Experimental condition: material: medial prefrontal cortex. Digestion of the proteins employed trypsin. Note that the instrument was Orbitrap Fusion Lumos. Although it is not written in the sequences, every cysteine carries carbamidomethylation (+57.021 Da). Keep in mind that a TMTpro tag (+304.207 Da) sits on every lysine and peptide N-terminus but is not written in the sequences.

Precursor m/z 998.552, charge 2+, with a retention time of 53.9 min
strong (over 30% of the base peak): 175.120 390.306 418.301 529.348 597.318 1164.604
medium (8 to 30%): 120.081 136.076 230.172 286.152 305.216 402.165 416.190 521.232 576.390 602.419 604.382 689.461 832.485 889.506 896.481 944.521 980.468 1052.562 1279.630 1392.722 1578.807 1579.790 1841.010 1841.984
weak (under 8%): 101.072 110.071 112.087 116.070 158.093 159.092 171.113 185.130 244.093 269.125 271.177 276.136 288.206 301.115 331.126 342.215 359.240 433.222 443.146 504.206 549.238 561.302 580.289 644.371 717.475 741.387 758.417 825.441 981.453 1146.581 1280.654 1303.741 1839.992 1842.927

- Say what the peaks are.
  112.087: imm R-NH3; 136.076: imm Y; 158.093: y1-NH3; 159.092: imm W; 171.113: AV internal; 175.120: y1; 185.130: AL internal; 271.177: y2-NH3; 288.206: y2; 301.115: NDA internal; 305.216: intact tag; 342.215: y3-NH3; 359.240: y3; 390.306: a1; 418.301: b1; 529.348: y5; 576.390: a2; 604.382: b2; 644.371: y6; 689.461: a3; 717.475: b3; 741.387: y7-NH3; 758.417: y7; 832.485: b4; 889.506: b5; 944.521: y9; 1052.562: b6; 1146.581: y11-H2O; 1164.604: y11; 1279.630: y12; 1392.722: y13; 1578.807: y14

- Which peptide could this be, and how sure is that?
  LWLDGYSVNDAVALR
Probability correct: 0.99